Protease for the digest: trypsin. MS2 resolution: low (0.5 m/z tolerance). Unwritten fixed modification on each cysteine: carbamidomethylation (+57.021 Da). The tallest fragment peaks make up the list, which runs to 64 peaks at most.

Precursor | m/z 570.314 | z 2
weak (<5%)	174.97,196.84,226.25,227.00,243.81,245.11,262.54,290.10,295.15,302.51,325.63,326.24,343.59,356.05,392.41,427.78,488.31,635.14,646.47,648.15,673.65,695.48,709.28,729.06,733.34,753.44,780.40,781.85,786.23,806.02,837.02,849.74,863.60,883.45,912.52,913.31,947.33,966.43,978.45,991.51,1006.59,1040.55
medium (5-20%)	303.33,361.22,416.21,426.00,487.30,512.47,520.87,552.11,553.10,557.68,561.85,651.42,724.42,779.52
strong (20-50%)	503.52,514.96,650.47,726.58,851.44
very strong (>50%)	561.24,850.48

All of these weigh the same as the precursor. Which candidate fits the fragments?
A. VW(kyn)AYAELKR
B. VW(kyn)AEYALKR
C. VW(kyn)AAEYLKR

Which one? B, VW(kyn)AEYALKR. Matching b and y ions: 12 for A, 16 for B and 13 for C.

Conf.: 0.90
Annotation: 561.24 = precursor-H2O++, 850.48 = y7, 650.47 = y5, 851.44 = y7 13C, 520.87 = y8++, 779.52 = y6, 426.00 = y7++, 487.30 = y4, 724.42 = b6, 361.22 = b3, 651.42 = y5 13C, 303.33 = y2, 416.21 = y3, 488.31 = y4 13C, 780.40 = y6 13C, 290.10 = b2, 1040.55 = y8